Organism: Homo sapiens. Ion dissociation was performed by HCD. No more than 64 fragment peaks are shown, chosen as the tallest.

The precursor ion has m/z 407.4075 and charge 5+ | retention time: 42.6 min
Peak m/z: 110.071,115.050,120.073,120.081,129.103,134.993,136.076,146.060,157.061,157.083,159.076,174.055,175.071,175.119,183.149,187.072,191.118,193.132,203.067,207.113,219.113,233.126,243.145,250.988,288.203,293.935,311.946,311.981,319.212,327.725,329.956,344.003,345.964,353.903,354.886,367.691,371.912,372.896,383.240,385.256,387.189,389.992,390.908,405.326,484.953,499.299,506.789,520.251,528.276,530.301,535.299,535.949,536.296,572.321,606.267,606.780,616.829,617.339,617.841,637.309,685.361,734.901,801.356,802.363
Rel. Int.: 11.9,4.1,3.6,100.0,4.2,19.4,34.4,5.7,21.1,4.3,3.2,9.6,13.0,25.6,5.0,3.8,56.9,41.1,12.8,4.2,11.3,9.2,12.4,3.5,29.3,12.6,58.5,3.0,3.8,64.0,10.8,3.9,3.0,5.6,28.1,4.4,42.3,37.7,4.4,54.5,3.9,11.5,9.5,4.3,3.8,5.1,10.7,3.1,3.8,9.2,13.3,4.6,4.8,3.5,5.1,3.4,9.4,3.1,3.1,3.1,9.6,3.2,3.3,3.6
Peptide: SDAGPHVHYGWGDPIRLR 0.99
Error: -0.8 ppm | Share of listed intensity explained: 27% | Backbone bonds with an ion: 10 of 17 | Organism: Homo sapiens | Observed mass: 2032.001 Da
Annotation: 327.725: y5 2+ | 136.076: Y immonium | 288.203: y2 | 175.119: y1 | 535.299: y9 2+ | 175.071: a2 | 203.067: b2 | 110.071: H immonium | 506.789: y8 2+ | 685.361: y11 2+ | 616.829: y10 2+ | 535.949: y13 3+ | 319.212: y5-NH3 2+ | 734.901: y12 2+